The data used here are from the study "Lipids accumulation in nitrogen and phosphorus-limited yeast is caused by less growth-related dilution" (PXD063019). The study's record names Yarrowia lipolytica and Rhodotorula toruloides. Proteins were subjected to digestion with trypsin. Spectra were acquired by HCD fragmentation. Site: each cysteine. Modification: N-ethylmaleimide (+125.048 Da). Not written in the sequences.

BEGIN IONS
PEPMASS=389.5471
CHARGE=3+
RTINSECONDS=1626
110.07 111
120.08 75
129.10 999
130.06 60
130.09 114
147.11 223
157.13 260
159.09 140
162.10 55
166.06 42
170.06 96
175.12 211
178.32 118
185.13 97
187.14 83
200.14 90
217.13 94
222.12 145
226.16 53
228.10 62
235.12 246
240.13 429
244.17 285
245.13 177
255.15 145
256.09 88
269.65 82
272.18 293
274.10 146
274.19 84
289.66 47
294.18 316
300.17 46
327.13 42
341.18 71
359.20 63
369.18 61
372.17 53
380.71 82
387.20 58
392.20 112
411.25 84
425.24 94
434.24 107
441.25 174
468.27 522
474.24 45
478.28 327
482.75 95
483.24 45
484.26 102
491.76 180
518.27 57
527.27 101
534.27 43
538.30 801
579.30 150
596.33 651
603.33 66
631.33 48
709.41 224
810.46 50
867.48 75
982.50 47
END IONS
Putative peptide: LADGTLQGHVR
Reliability: 99%
Modified residues: none | Chemical formula: C49H83N17O16 | Mass error: -0.8 ppm | Explained intensity: 34% | Cleavages seen: 10 of 10 | Order taken from the database: none
Annotated peaks: 596.33 = y5, 468.27 = y4, 157.13 = a2, 709.41 = y6, 175.12 = y1, 491.76 = y9^2, 579.30 = y5-NH3, 274.10 = DGT internal, 110.07 = Imm-H, 434.24 = y8^2, 527.27 = y10^2, 185.13 = b2, 482.75 = y9-H2O^2, 425.24 = y8-H2O^2, 256.09 = DGT-H2O internal, 411.25 = y3, 274.19 = y2, 867.48 = y8, 518.27 = y10-H2O^2, 810.46 = y7, 982.50 = y9, 483.24 = y9-NH3^2